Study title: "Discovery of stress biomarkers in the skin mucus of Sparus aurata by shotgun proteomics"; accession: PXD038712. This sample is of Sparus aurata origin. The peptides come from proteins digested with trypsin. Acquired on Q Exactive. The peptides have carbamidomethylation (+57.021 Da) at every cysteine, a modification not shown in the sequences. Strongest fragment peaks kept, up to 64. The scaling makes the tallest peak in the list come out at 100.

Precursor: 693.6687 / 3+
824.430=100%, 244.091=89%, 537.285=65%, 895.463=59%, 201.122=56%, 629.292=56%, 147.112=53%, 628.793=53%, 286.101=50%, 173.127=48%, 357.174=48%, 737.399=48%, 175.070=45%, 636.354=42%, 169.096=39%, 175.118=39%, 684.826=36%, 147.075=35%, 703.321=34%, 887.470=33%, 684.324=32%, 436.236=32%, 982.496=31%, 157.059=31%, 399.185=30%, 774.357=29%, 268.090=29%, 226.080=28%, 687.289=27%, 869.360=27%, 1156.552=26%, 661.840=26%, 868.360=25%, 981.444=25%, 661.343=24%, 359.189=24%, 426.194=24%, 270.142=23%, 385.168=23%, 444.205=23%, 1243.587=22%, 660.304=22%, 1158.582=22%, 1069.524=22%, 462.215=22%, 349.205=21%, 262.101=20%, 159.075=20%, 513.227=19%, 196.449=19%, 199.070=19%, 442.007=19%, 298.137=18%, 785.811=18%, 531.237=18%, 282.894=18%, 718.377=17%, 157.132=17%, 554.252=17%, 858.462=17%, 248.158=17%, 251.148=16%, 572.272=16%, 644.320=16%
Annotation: {"147.112": "y1 +K", "248.158": "y2 +T", "349.205": "y3 +T", "436.236": "y4 +S", "537.285": "y5 +T", "636.354": "y6 +V", "737.399": "y7 +T", "824.430": "y8 +S", "895.463": "y9 +A", "982.496": "y10 +S", "1069.524": "y11 +S", "1156.552": "y12 +S", "1243.587": "y13 +S", "175.070": "b2 +SS", "262.101": "b3 +S", "462.215": "b5 +LS", "157.059": "b2-H2O", "244.091": "b3-H2O", "357.174": "b4-H2O", "444.205": "b5-H2O", "531.237": "b6-H2O", "147.075": "a2", "159.075": "internal SA", "173.127": "internal SL-CO", "201.122": "internal SL", "359.189": "internal ASTV"}
Peptide call: SSSLSSSSLSSSSASTVTSTTK - 99%
Error: -1.0 ppm
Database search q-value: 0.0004
Protein match: Keratin, type I cytoskeletal 13-like (LOC115575999, A0A671WEC4)
Residues: 413-434
Taxon: Sparus aurata
Cleavage: one end was not made by the enzyme
Order not fixed by the main ion series: L4-S5, S6-L9